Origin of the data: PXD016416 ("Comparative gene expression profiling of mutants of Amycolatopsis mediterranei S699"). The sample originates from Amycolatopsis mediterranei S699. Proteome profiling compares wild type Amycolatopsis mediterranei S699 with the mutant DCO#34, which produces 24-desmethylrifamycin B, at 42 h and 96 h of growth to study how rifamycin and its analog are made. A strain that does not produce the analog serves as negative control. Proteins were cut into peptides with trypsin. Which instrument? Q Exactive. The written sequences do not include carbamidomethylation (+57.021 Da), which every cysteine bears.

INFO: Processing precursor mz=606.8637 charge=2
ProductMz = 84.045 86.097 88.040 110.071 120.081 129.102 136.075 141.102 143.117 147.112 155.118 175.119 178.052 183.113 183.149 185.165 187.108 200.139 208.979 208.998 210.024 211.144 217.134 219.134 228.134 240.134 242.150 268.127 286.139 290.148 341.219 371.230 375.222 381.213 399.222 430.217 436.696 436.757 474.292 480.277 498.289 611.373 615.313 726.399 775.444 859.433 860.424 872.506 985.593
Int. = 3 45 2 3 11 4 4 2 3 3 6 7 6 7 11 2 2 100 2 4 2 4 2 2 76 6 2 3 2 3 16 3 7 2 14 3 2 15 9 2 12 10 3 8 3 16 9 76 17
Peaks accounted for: 147.112: y1; 375.222: y3; 474.292: y4; 775.444: y7; 872.506: y8; 436.757: y8^2+; 985.593: y9; 228.134: b2; 341.219: b3; 129.102: y1-H2O; 200.139: a2; 183.149: int(IP-CO); 211.144: int(IP); 268.127: int(PST-H2O); 286.139: int(PST); 399.222: int(IPST); 498.289: int(PSTIV); 611.373: int(PSTIVL); 86.097: imm L/I; 88.040: imm D
Best candidate: NIIPSTIVLDK - 0.99
Precursor error: +0.3 ppm | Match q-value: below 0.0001 | Protein: Cytochrome C biogenesis protein (RAM_02545, A0A9R0NR05) | Residues: 150-160 | Order taken from the database: N1-I2, S5-I7, L9-D10